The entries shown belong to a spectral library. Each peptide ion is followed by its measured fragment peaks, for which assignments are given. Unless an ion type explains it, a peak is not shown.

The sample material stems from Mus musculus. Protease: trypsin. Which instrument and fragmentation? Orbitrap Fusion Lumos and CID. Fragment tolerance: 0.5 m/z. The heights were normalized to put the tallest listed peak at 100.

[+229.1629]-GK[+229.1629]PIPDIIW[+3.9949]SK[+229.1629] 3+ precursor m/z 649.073
322.78 3 b2++
376.33 9 y1
427.91 19 b4++
463.38 15 y2
533.95 100 b6++
590.55 41 b7++
616.56 5 a2
636.45 9 y3-NH3
653.45 3 y3
741.92 10 b9++
766.56 13 y4
767.55 3 y4 13C
854.62 6 b4
879.59 20 y5
880.57 9 y5 13C
1091.66 7 y7
1092.58 4 y7 13C
How sure: strong